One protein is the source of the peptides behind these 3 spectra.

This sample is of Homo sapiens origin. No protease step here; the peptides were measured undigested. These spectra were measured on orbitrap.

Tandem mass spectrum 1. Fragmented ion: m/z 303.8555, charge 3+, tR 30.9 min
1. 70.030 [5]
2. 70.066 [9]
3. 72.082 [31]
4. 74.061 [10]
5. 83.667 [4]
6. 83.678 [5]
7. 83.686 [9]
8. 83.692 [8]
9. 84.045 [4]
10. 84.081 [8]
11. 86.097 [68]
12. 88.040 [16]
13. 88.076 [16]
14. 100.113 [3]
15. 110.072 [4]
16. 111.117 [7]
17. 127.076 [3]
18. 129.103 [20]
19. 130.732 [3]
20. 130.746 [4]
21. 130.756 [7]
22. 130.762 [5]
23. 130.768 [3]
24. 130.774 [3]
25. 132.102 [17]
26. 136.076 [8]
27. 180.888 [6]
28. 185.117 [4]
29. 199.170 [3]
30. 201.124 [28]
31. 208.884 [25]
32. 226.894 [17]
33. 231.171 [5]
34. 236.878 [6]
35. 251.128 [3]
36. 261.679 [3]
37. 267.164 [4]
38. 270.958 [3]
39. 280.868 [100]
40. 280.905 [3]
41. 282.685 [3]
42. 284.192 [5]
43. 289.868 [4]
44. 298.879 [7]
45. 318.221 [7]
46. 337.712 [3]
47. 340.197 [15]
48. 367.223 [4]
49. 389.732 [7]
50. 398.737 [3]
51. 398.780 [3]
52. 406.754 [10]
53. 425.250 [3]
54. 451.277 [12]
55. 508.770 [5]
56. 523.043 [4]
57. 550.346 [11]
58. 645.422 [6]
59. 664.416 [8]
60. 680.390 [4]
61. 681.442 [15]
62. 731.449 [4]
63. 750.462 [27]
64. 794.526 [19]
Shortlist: {"DIKKGHVL": 0.99}
Assignments:
1. 70.030 [5] [n/a]
2. 70.066 [9] [n/a]
3. 72.082 [31] [immonium V]
4. 74.061 [10] [n/a]
5. 83.667 [4] [n/a]
6. 83.678 [5] [n/a]
7. 83.686 [9] [n/a]
8. 83.692 [8] [n/a]
9. 84.045 [4] [n/a]
10. 84.081 [8] [immonium K-NH3]
11. 86.097 [68] [immonium L/I]
12. 88.040 [16] [a1]
13. 88.076 [16] [n/a]
14. 100.113 [3] [n/a]
15. 110.072 [4] [immonium H]
16. 111.117 [7] [n/a]
17. 127.076 [3] [n/a]
18. 129.103 [20] [n/a]
19. 130.732 [3] [n/a]
20. 130.746 [4] [n/a]
21. 130.756 [7] [n/a]
22. 130.762 [5] [n/a]
23. 130.768 [3] [n/a]
24. 130.774 [3] [n/a]
25. 132.102 [17] [y1]
26. 136.076 [8] [n/a]
27. 180.888 [6] [n/a]
28. 185.117 [4] [n/a]
29. 199.170 [3] [n/a]
30. 201.124 [28] [a2]
31. 208.884 [25] [n/a]
32. 226.894 [17] [n/a]
33. 231.171 [5] [y2]
34. 236.878 [6] [n/a]
35. 251.128 [3] [n/a]
36. 261.679 [3] [n/a]
37. 267.164 [4] [n/a]
38. 270.958 [3] [n/a]
39. 280.868 [100] [n/a]
40. 280.905 [3] [n/a]
41. 282.685 [3] [n/a]
42. 284.192 [5] [n/a]
43. 289.868 [4] [n/a]
44. 298.879 [7] [n/a]
45. 318.221 [7] [n/a]
46. 337.712 [3] [n/a]
47. 340.197 [15] [b6++]
48. 367.223 [4] [n/a]
49. 389.732 [7] [b7++]
50. 398.737 [3] [n/a]
51. 398.780 [3] [n/a]
52. 406.754 [10] [n/a]
53. 425.250 [3] [y4]
54. 451.277 [12] [int(KKGH)]
55. 508.770 [5] [n/a]
56. 523.043 [4] [n/a]
57. 550.346 [11] [n/a]
58. 645.422 [6] [n/a]
59. 664.416 [8] [y6-NH3]
60. 680.390 [4] [n/a]
61. 681.442 [15] [y6]
62. 731.449 [4] [n/a]
63. 750.462 [27] [n/a]
64. 794.526 [19] [y7]

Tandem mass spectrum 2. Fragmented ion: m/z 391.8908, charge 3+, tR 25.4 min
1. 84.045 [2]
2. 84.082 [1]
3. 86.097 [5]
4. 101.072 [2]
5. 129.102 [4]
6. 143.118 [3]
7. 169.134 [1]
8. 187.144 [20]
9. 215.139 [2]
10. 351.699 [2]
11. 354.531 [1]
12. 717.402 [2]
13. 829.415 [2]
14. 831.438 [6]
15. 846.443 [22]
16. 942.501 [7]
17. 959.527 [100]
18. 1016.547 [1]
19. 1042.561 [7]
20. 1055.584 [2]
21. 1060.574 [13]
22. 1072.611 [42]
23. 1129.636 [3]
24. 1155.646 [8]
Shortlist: {"TLKEREREL": 0.99}
Assignments:
1. 84.045 [2] [immonium E-H2O]
2. 84.082 [1] [immonium K-NH3]
3. 86.097 [5] [immonium L/I]
4. 101.072 [2] [n/a]
5. 129.102 [4] [n/a]
6. 143.118 [3] [n/a]
7. 169.134 [1] [n/a]
8. 187.144 [20] [a2]
9. 215.139 [2] [b2]
10. 351.699 [2] [y5++]
11. 354.531 [1] [n/a]
12. 717.402 [2] [n/a]
13. 829.415 [2] [n/a]
14. 831.438 [6] [y6]
15. 846.443 [22] [n/a]
16. 942.501 [7] [y7-NH3]
17. 959.527 [100] [y7]
18. 1016.547 [1] [n/a]
19. 1042.561 [7] [b8]
20. 1055.584 [2] [y8-NH3]
21. 1060.574 [13] [n/a]
22. 1072.611 [42] [y8]
23. 1129.636 [3] [n/a]
24. 1155.646 [8] [n/a]

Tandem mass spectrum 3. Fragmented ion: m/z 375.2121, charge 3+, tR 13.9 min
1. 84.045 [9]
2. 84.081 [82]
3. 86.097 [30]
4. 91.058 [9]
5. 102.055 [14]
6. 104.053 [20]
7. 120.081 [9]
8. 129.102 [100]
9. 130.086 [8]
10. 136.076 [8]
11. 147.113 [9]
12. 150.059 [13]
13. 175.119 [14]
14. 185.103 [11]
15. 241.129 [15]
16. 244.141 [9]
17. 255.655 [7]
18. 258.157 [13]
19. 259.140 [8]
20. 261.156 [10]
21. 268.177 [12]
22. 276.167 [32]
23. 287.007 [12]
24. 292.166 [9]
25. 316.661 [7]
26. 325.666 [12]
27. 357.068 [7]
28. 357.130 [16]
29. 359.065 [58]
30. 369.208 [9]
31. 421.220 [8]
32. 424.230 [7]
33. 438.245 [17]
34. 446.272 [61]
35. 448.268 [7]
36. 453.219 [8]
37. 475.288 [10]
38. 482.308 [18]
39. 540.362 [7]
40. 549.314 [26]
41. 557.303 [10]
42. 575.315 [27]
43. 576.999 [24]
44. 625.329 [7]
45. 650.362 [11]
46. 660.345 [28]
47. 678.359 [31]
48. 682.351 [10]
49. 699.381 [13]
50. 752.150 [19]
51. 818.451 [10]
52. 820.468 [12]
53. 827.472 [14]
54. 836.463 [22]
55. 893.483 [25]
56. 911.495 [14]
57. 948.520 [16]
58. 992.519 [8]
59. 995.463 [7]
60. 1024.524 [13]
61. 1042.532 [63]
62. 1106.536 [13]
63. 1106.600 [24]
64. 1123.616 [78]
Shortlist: {"TRYKEAVTR": 0.99}
Assignments:
1. 84.045 [9] [immonium E-H2O]
2. 84.081 [82] [immonium K-NH3]
3. 86.097 [30] [n/a]
4. 91.058 [9] [n/a]
5. 102.055 [14] [immonium E]
6. 104.053 [20] [n/a]
7. 120.081 [9] [n/a]
8. 129.102 [100] [n/a]
9. 130.086 [8] [n/a]
10. 136.076 [8] [immonium Y]
11. 147.113 [9] [n/a]
12. 150.059 [13] [n/a]
13. 175.119 [14] [y1]
14. 185.103 [11] [n/a]
15. 241.129 [15] [b2-NH3]
16. 244.141 [9] [n/a]
17. 255.655 [7] [n/a]
18. 258.157 [13] [b2]
19. 259.140 [8] [y2-NH3]
20. 261.156 [10] [n/a]
21. 268.177 [12] [n/a]
22. 276.167 [32] [y2]
23. 287.007 [12] [n/a]
24. 292.166 [9] [n/a]
25. 316.661 [7] [n/a]
26. 325.666 [12] [n/a]
27. 357.068 [7] [n/a]
28. 357.130 [16] [n/a]
29. 359.065 [58] [n/a]
30. 369.208 [9] [p-H2O+++]
31. 421.220 [8] [b3]
32. 424.230 [7] [n/a]
33. 438.245 [17] [n/a]
34. 446.272 [61] [y4]
35. 448.268 [7] [int(RYK)]
36. 453.219 [8] [n/a]
37. 475.288 [10] [n/a]
38. 482.308 [18] [n/a]
39. 540.362 [7] [n/a]
40. 549.314 [26] [b4]
41. 557.303 [10] [y5-H2O]
42. 575.315 [27] [y5]
43. 576.999 [24] [n/a]
44. 625.329 [7] [n/a]
45. 650.362 [11] [a5]
46. 660.345 [28] [b5-H2O]
47. 678.359 [31] [b5]
48. 682.351 [10] [n/a]
49. 699.381 [13] [n/a]
50. 752.150 [19] [n/a]
51. 818.451 [10] [n/a]
52. 820.468 [12] [n/a]
53. 827.472 [14] [n/a]
54. 836.463 [22] [n/a]
55. 893.483 [25] [n/a]
56. 911.495 [14] [n/a]
57. 948.520 [16] [n/a]
58. 992.519 [8] [n/a]
59. 995.463 [7] [n/a]
60. 1024.524 [13] [n/a]
61. 1042.532 [63] [n/a]
62. 1106.536 [13] [n/a]
63. 1106.600 [24] [n/a]
64. 1123.616 [78] [p]

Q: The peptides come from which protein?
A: Nesprin-2 (SYNE2, Q8WXH0).